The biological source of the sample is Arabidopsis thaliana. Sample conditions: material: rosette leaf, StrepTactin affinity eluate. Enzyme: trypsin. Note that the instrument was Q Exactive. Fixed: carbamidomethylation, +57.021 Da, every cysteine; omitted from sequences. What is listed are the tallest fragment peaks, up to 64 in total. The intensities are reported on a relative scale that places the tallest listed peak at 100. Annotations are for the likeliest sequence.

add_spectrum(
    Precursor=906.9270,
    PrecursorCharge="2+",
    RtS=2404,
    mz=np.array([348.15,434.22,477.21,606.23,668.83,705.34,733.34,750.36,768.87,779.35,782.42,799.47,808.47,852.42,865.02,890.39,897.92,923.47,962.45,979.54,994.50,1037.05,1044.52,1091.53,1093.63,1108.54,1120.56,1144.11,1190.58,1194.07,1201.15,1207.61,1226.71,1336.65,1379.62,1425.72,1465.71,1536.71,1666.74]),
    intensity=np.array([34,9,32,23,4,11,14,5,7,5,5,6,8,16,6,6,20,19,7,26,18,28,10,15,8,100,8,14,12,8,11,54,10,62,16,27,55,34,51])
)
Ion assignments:
  434.22 y4
  852.42 y7 +FRD
  923.47 y8 +A
  994.50 y9 +A
  1108.54 y10 +N
  1207.61 y11 +V
  1336.65 y12 +E
  668.83 y12^2+
  1465.71 y13 +E
  733.34 y13^2+
  1536.71 y14 +A
  768.87 y14^2+
  348.15 b3 +[+27.9949]-TFA
  606.23 b5 +EE
  890.39 b8 +VNA
  1379.62 b12
  1666.74 b15 +SAE
  1091.53 y10-NH3
  1190.58 y11-NH3
  897.92 p-H2O^2+
Leading candidate: [+27.9949]-TFAEEVNAAFRDSAEK (moderate, 65%); alternatively T[+27.9949]FAEEVNAAFRDSAEK (very low, 25%)
The fragments leave the site open.